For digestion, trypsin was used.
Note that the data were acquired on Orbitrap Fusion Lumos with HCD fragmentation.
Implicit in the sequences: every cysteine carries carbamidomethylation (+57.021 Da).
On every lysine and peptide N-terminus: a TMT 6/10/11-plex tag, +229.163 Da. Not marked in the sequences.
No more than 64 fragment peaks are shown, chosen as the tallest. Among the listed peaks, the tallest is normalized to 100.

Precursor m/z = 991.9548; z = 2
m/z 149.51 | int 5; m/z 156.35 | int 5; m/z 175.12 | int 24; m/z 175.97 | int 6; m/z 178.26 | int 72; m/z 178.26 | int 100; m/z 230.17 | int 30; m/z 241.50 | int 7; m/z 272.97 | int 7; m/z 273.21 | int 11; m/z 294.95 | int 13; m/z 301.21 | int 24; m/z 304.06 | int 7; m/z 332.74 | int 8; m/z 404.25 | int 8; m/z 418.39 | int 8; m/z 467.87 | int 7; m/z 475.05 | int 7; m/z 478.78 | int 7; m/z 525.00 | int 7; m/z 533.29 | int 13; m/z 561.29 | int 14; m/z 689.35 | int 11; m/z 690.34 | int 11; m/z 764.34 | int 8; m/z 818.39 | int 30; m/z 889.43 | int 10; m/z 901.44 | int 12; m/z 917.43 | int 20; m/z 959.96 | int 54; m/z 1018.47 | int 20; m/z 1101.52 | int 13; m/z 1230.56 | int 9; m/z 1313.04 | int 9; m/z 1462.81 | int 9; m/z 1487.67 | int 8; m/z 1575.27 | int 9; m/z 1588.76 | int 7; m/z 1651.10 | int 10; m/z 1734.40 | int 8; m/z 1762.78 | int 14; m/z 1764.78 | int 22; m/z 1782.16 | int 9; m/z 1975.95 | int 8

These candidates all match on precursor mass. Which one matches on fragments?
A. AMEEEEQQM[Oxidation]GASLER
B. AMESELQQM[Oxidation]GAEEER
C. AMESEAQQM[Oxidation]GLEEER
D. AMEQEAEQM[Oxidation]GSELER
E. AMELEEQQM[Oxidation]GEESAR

D.

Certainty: confident, 99%
Assigned peaks: 959.96 [parent-CH4SO++] | 818.39 [b5] | 230.17 [cleaved tag] | 175.12 [y1] | 301.21 [b1] | 1018.47 [b7] | 561.29 [b3] | 533.29 [a3] | 1101.52 [y10-CH4SO] | 901.44 [y8-CH4SO] | 690.34 [y6] | 273.21 [a1] | 689.35 [b4] | 889.43 [b6] | 1230.56 [y11-CH4SO] | 404.25 [a2]